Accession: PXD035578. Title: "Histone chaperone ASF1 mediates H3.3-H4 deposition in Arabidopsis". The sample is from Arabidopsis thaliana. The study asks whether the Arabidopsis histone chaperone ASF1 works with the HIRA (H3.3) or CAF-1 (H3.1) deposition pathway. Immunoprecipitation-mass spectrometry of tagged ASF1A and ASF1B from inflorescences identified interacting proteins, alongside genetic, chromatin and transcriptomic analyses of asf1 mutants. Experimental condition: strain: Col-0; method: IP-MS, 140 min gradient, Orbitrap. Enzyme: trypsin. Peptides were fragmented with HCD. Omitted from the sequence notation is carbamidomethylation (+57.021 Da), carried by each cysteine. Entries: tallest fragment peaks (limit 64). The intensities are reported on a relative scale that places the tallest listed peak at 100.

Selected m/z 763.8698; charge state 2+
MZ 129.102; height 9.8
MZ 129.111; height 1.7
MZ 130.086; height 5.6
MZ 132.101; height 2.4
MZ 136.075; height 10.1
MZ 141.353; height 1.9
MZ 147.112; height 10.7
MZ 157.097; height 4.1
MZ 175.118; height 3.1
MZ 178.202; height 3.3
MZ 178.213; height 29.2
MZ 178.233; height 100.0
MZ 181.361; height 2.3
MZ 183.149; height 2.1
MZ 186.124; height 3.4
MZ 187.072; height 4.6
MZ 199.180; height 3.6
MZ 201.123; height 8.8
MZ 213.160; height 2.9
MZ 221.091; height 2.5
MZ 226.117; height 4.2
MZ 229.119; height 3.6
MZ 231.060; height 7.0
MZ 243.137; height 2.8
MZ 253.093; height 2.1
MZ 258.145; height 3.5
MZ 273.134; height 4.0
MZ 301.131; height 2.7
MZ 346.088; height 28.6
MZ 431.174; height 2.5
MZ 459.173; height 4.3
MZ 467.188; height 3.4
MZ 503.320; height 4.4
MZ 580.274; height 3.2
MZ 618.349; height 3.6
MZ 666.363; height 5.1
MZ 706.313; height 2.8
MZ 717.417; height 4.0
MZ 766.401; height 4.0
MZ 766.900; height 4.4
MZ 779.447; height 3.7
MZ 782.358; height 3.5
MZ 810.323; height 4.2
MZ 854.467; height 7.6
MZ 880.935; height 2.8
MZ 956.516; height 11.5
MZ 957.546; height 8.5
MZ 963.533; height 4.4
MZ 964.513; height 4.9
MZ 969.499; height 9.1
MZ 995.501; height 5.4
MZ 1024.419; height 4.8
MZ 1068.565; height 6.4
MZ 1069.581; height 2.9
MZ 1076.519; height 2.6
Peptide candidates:
1) DDDLVDHVDLGSVK (prob. 99%)
Elemental formula: C64H103N17O26; Theoretical neutral mass: 1525.7260 Da; Mass error: -0.6 ppm; Matched intensity: 30%; Bonds covered: 9 of 13; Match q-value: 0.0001; Precursor neutral mass: 1525.725 Da
Assignments: 147.112: y1, 503.320: y5, 618.349: y6, 717.417: y7, 854.467: y8, 969.499: y9, 1068.565: y10, 231.060: b2, 346.088: b3, 459.173: b4, 810.323: b7, 1024.419: b9, 129.102: y1-18, 130.086: y1-17, 431.174: a4, 258.145: internal LGS, 467.188: internal DHVD